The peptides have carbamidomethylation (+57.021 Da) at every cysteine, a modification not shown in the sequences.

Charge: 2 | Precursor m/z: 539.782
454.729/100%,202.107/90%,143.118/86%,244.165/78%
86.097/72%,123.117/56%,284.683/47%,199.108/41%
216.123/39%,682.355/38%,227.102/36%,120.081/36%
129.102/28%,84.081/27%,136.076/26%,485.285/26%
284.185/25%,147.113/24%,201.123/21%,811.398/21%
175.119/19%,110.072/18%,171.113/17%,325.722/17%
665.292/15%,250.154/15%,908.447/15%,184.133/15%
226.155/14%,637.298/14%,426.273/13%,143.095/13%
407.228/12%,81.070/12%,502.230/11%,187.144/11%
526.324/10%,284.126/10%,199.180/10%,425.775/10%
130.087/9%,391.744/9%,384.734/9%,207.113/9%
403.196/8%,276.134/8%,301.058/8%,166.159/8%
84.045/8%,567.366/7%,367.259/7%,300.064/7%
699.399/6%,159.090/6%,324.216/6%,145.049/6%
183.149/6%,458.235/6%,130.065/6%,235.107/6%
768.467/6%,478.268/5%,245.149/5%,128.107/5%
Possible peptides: {"GLPEGFAYPK": "firm, 99%"}
Modifications: none; Molecular formula: C52H75N11O14; Monoisotopic mass: 1077.5495 Da; Explained intensity: 57%; Cleavages seen: 7 of 9
Fragment annotation:
84.045 immonium E-H2O
84.081 immonium K-NH3
86.097 immonium L/I
120.081 immonium F
129.102 y1-H2O
130.087 y1-NH3
136.076 immonium Y
143.118 a2
147.113 y1
171.113 b2
199.108 internal PE-CO
207.113 internal AY-CO
226.155 y2-H2O
227.102 internal PE
235.107 internal AY
244.165 y2
250.154 b3-H2O
276.134 internal GFA
284.126 internal PEG
407.228 y3
454.729 y8^2
478.268 y4
502.230 internal PEGFA
665.292 internal PEGFAY
682.355 y6
811.398 y7
908.447 y8

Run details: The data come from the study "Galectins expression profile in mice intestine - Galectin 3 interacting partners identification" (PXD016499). Organism: Mus musculus. Sample conditions: strain: C57BL/6; material: jejunum enterocytes. Peptides were produced with trypsin as the protease. Which fragmentation method? HCD.